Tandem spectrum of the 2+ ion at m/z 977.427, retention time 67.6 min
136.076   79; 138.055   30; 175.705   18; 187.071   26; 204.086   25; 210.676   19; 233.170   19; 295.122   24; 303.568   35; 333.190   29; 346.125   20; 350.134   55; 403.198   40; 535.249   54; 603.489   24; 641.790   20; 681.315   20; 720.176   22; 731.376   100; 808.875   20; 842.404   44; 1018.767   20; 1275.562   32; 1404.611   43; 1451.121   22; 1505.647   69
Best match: EGYVTEDWDQPVSDWK (very strong)
Formula: C88H120N20O31
Bonds covered: 8 of 15
Source protein: F-box only protein 6 (FBXO6, Q3SX24)
Residues: 54-69
Species: Bos taurus
Peak identities: y2 +WK (333.190), y4 +SD (535.249), y6 +PV (731.376), y10 (1275.562), y11 +E (1404.611), y12 +T (1505.647), b2 +EG (187.071), b3 +Y (350.134), y7-NH3 (842.404), int. TED (346.125), imm Y (136.076)

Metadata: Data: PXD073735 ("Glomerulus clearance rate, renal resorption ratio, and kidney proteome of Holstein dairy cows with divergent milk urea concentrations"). The sample under study is from Bos taurus. Sample conditions: strain: German Holstein; material: kidney cortex and medulla; medium: total mixed ration, 15% crude protein. The protease here was trypsin. What were the spectra measured on? Q Exactive HF.